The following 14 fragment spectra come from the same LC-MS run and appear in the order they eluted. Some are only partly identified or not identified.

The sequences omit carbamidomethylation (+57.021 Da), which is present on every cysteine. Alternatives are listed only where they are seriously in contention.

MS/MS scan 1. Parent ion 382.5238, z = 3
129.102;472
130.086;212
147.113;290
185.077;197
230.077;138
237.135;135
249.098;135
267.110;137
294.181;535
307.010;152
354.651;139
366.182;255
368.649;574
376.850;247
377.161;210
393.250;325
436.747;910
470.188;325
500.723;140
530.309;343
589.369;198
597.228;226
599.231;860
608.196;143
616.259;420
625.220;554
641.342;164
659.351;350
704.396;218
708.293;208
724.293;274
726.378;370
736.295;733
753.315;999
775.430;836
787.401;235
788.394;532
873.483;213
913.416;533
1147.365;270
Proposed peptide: KDNEQ[Deamidated]HVFK (confidence 98%)
Formula: C50H76N14O17
Cleavages seen: 6 of 8
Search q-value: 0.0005
Protein: Complement factor B (CFB, P00751)
Protein positions: 446-454
Neutral mass: 1144.550 Da
Marked peaks: b6 at 753.315; b5-NH3 at 599.231; b6-NH3 at 736.295; b6-NH3 2+ at 368.649; y2 at 294.181; y6 at 788.394; y1-H2O at 129.102; b5 at 616.259; y5 at 659.351; y4 at 530.309; y3 at 393.250; b4-NH3 at 470.188; y1 at 147.113; p-NH3 3+ at 376.850; y1-NH3 at 130.086; b6 2+ at 377.161; y8-NH3 2+ at 500.723; internal DN at 230.077; internal Q[Deamidated]H at 267.110; internal HV at 237.135

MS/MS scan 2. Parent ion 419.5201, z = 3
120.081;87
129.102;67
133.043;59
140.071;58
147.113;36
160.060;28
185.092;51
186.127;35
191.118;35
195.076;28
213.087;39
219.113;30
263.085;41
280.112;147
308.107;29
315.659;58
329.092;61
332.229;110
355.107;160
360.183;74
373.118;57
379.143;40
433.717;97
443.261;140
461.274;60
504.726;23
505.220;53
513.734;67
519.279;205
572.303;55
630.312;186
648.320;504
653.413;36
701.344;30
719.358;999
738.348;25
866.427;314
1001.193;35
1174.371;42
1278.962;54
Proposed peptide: unidentified
Neutral mass: 1255.538 Da

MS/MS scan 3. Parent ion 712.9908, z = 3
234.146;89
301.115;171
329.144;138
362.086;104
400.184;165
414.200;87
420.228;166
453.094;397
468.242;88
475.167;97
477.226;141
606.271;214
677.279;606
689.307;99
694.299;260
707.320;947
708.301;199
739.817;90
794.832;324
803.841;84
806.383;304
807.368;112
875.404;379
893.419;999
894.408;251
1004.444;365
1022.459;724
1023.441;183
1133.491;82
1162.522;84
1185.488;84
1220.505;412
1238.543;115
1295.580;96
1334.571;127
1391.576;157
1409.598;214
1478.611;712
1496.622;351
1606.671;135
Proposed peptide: VDNALQSGNSQ[Deamidated]ESVTEQDSK (confidence 55%) or VDNALQSGN[Deamidated]SQESVTEQDSK (confidence 35%)
Same sequence; the site is what is uncertain.
Neutral mass: 2135.951 Da
Marked peaks (first sequence): y8 at 893.419; y6 at 707.320; y9 at 1022.459; y14-H2O at 1478.611; y11-H2O at 1220.505; y8-H2O at 875.404; y9-H2O at 1004.444; y14 at 1496.622; y7 at 806.383; y13 at 1409.598; y5 at 606.271; internal DNA at 301.115; b4 at 400.184; y13-H2O at 1391.576; y4 at 477.226; b3 at 329.144; y15-H2O at 1606.671; y12-H2O at 1334.571; y11 at 1238.543; y6-H2O at 689.307; y14-H2O 2+ at 739.817; y2 at 234.146; internal DNAL at 414.200; y15-H2O 2+ at 803.841; y10-H2O at 1133.491

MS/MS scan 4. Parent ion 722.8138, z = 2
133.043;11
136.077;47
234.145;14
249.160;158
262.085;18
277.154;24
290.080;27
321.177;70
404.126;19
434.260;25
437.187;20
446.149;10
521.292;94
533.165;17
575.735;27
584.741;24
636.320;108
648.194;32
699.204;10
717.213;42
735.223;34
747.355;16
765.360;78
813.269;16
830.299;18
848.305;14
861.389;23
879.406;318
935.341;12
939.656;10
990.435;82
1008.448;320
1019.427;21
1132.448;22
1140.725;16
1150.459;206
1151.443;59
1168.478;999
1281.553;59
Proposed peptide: YICENQ[Deamidated]DSISSK (confidence 90%) or YICEN[Deamidated]QDSISSK (confidence 5%)
Same sequence; the site is what is uncertain.
Formula: C59H93N15O25S
Cleavages seen: 10 of 11
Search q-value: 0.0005
Protein: Albumin (ALB, P02768)
Protein positions: 287-298
Neutral mass: 1443.613 Da
Marked peaks (first sequence): y10 at 1168.478; y9 at 1008.448; y8 at 879.406; y10-H2O at 1150.459; a2 at 249.160; y6 at 636.320; y5 at 521.292; y9-H2O at 990.435; y7 at 765.360; y3 at 321.177; y10-NH3 at 1151.443; y11 at 1281.553; immonium Y at 136.077; internal CE at 290.080; y10-H2O 2+ at 575.735; y4 at 434.260; y10 2+ at 584.741; b2 at 277.154; y8-H2O at 861.389; b3 at 437.187; internal CEN at 404.126; internal CE-CO at 262.085; internal CENQ[Deamidated] at 533.165; y7-H2O at 747.355; y2 at 234.145; immonium C(cam) at 133.043; internal NQ[Deamidated]DS at 446.149

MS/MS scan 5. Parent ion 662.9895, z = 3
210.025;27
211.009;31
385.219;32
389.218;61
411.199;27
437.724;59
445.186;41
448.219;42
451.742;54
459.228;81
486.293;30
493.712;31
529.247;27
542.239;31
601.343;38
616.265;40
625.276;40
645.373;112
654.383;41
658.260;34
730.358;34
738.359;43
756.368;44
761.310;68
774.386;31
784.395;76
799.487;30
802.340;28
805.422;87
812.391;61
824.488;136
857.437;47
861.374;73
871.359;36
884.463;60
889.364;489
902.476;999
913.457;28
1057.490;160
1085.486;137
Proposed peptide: SGQ[Deamidated]SEDRQPVPGQQMTLK (confidence 85%)
Formula: C81H135N25O31S
Cleavages seen: 6 of 17
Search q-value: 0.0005
Protein: Complement C3 (C3, P01024)
Protein positions: 567-584
Neutral mass: 1985.947 Da
Marked peaks: y8 at 902.476; b8 at 889.364; a10 at 1057.490; b10 at 1085.486; y7 at 805.422; a8 at 861.374; b7 at 761.310; y8-H2O at 884.463; y8 2+ at 451.742; y15 2+ at 857.437; b8 2+ at 445.186; b8-H2O at 871.359; b9 2+ at 493.712; internal PGQQM at 542.239; internal PGQQ at 411.199

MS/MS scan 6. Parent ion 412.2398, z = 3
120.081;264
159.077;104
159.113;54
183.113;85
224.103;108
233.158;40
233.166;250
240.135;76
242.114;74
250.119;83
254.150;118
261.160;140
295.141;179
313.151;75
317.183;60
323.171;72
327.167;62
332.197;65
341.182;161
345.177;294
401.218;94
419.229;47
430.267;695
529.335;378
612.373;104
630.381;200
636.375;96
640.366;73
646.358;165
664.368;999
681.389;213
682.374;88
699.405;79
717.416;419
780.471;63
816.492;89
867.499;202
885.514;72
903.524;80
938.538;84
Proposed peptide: FLASVSTVLT[Dehydrated]SK (confidence 70%) or FLASVSTVLTS[Dehydrated]K (confidence 20%)
Same sequence; the site is what is uncertain.
Protein: Hemoglobin subunit alpha (HBA1, P69905)
Protein positions: 129-140
Neutral mass: 1233.698 Da
Marked peaks (first sequence): y4 at 430.267; y7 at 717.416; y5 at 529.335; internal ASVS at 345.177; immonium F at 120.081; a2 at 233.166; y6 at 630.381; b2 at 261.160; internal AS at 159.077; y6-H2O at 612.373; b4-H2O at 401.218; y8 at 816.492; y9 at 903.524; y7-H2O at 699.405; y9-H2O at 885.514; b3 at 332.197; y3 at 317.183; b4 at 419.229

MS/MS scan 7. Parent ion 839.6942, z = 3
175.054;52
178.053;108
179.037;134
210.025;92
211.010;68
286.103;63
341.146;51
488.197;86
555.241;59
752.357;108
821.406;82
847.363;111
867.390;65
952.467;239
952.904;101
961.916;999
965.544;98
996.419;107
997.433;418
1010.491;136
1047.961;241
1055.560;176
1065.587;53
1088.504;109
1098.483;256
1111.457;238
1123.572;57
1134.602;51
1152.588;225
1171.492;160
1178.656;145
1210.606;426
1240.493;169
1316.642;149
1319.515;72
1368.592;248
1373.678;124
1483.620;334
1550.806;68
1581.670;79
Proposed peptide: [Carbamyl]-MFTTAPDQVDKEDEDFQESNK (confidence 85%)
Formula: C105H157N27O43S
Cleavages seen: 12 of 20
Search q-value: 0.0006
Protein: Ceruloplasmin (CP, P00450)
Protein positions: 599-619
Neutral mass: 2516.061 Da
Marked peaks: y16 2+ at 961.916; y17 2+ at 997.433; y12 at 1483.620; y19 2+ at 1098.483; y11 at 1368.592; y18 2+ at 1047.961; y9 at 1111.457; y10 at 1240.493; y14-NH3 2+ at 847.363; y6 at 752.357; y8 at 996.419; y16-H2O 2+ at 952.904; internal DKED at 488.197; y7 at 867.390; internal PDQVD at 555.241; b1 at 175.054; internal PDQ at 341.146

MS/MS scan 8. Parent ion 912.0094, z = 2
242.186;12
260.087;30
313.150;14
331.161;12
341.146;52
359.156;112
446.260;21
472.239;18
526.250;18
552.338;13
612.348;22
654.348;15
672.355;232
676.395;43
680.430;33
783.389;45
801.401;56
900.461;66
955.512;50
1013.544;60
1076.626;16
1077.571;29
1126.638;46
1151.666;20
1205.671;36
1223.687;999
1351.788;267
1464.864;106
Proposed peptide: [Carbamyl]-DTVIKPLLVEPEGLEK (confidence 85%)
Formula: C82H139N19O27
Cleavages seen: 10 of 15
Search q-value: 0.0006
Protein: Alpha-2-macroglobulin (A2M, P01023)
Protein positions: 897-912
Neutral mass: 1822.004 Da
Marked peaks: y11 at 1223.687; y12 at 1351.788; y6 at 672.355; b3 at 359.156; y13 at 1464.864; y8 at 900.461; y9 at 1013.544; y7 at 801.401; b3-H2O at 341.146; y10 at 1126.638; y7-H2O at 783.389; y12 2+ at 676.395; y11-H2O at 1205.671; b2 at 260.087; y11 2+ at 612.348; y4 at 446.260; b10 at 1151.666; internal PEGLE at 526.250; b4 at 472.239; y6-H2O at 654.348; internal PLLVE at 552.338; a3 at 331.161; internal IK at 242.186

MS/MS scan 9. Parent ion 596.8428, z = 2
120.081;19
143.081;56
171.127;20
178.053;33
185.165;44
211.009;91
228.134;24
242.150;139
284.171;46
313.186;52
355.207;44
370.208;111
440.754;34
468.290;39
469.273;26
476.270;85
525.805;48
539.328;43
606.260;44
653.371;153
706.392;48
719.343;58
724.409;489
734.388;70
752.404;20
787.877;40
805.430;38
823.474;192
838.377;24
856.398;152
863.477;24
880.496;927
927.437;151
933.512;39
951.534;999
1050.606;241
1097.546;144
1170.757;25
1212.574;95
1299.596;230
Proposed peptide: [Carbamyl]-VVAGVANALAHK (confidence 85%)
Formula: C52H89N17O15
Cleavages seen: 10 of 11
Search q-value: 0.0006
Neutral mass: 1191.671 Da
Marked peaks: y10 at 951.534; y9 at 880.496; y7 at 724.409; y11 at 1050.606; y8 at 823.474; y6 at 653.371; b2 at 242.150; b4 at 370.208; y10 2+ at 476.270; b1 at 143.081; b3 at 313.186; y11 2+ at 525.805; y2 at 284.171; y3 at 355.207; y5 at 539.328; y4 at 468.290; y9 2+ at 440.754; b5 at 469.273; internal VAG at 228.134; y9-NH3 at 863.477

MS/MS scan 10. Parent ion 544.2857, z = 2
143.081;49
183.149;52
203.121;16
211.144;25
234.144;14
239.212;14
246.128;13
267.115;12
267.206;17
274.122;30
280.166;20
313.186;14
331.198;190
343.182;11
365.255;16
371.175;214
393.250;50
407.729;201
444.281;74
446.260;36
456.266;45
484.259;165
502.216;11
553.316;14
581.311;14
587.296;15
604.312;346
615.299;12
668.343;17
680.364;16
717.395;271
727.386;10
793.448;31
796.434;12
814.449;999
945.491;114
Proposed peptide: [Carbamyl]-VMPICLPSK (confidence 90%)
Formula: C47H82N12O13S2
Cleavages seen: 7 of 8
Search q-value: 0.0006
Neutral mass: 1086.557 Da
Marked peaks: y7 at 814.449; y5 at 604.312; y6 at 717.395; b3 at 371.175; y7 2+ at 407.729; y3 at 331.198; b4 at 484.259; y8 at 945.491; y4 at 444.281; internal PI-CO at 183.149; b1 at 143.081; a4 at 456.266; b2 at 274.122; internal PI at 211.144; internal PICLPS at 668.343; y3-H2O at 313.186; internal PICLP at 581.311; y2 at 234.144; a2 at 246.128; y7-H2O at 796.434; a3 at 343.182; internal MPIC at 502.216

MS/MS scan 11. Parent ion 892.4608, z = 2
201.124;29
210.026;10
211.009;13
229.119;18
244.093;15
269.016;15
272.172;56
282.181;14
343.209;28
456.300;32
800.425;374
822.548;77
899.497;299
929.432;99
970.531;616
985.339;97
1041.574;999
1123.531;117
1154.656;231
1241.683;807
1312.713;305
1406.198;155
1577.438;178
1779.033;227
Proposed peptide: DLDQASLAAVSQQ[Deamidated]LAPR (confidence 50%) or DLDQASLAAVSQ[Deamidated]QLAPR (confidence 45%)
Same sequence; the site is what is uncertain.
Protein: Talin-1 (TLN1, Q9Y490)
Protein positions: 1674-1690
Neutral mass: 1782.907 Da
Marked peaks (first sequence): y10 at 1041.574; y12 at 1241.683; y9 at 970.531; y7 at 800.425; y13 at 1312.713; y8 at 899.497; y11 at 1154.656; y2 at 272.172; y4 at 456.300; a2 at 201.124; y3 at 343.209; b2 at 229.119; internal DQ at 244.093; internal LAP at 282.181

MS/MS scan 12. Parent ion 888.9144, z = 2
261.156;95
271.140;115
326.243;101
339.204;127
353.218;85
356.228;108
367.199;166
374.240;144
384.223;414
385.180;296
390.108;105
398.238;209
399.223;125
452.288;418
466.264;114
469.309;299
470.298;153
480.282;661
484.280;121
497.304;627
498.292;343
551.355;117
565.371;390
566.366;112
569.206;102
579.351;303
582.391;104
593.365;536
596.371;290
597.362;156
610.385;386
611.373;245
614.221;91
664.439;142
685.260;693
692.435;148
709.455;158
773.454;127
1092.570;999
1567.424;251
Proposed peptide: QLCDN[Ammonia-loss]AGFDATNILNK (confidence 25%) or Q[Ammonia-loss]LCDNAGFDATNILNK (confidence 15%)
Same sequence; the site is what is uncertain.
Neutral mass: 1775.814 Da
Marked peaks (first sequence): y10 at 1092.570; b6 at 685.260; y4-NH3 at 470.298; y3 at 374.240; y7 at 773.454; y3-H2O at 356.228; y2 at 261.156; b5 at 614.221

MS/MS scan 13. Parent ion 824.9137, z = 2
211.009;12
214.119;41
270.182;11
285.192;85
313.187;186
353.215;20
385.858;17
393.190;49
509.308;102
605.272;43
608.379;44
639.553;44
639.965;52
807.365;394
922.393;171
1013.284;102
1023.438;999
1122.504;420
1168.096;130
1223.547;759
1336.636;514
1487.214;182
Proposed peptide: [Carbamyl]-LGVLTVTDTTPDSMR (confidence 80%)
Neutral mass: 1647.813 Da
Marked peaks: y9 at 1023.438; y11 at 1223.547; y12 at 1336.636; y10 at 1122.504; y7 at 807.365; b3 at 313.187; y8 at 922.393; b5-H2O at 509.308; a3 at 285.192; y3 at 393.190; b6-H2O at 608.379; y5 at 605.272; b2 at 214.119; internal GVL at 270.182

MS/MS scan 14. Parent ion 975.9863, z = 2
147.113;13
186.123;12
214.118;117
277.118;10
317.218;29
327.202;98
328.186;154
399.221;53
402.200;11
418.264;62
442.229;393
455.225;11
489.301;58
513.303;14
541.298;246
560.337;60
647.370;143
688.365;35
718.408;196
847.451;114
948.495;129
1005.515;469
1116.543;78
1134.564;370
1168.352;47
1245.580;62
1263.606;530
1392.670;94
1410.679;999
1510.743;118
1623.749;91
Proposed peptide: [Carbamyl]-AVLDVFEEGTEASAATAVK (confidence 85%)
Formula: C84H135N21O32
Cleavages seen: 16 of 18
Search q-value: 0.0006
Protein: Alpha-1-antichymotrypsin (SERPINA3, P01011)
Protein positions: 361-379
Neutral mass: 1949.958 Da
Marked peaks: y14 at 1410.679; y13 at 1263.606; y11 at 1005.515; b4 at 442.229; y12 at 1134.564; b5 at 541.298; y8 at 718.408; internal VLD at 328.186; y7 at 647.370; y10 at 948.495; b2 at 214.118; y9 at 847.451; b3 at 327.202; y14-H2O at 1392.670; y12-H2O at 1116.543; y4 at 418.264; y6 at 560.337; y5 at 489.301; b6 at 688.365; y3 at 317.218; a5 at 513.303; y1 at 147.113; a2 at 186.123; internal FE at 277.118

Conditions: The biological source of the sample is Homo sapiens. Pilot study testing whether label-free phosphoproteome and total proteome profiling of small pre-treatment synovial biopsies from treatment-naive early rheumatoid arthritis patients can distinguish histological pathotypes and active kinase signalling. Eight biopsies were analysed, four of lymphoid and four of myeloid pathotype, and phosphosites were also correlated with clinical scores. Frozen synovial tissue homogenised in 8 M urea with phosphatase inhibitors; 25 µg protein reduced, alkylated, trypsin digested; TiO2 phosphopeptide enrichment for phospho fraction; nanoLC (120 min gradient) on Q Exactive Plus, DDA top15, label-free. Recorded for this sample: material: synovial tissue biopsy; clinical group: rheumatoid arthritis, myeloid pathotype; treatment: none (treatment-naive); extract: total proteome. Digestion of the proteins employed trypsin.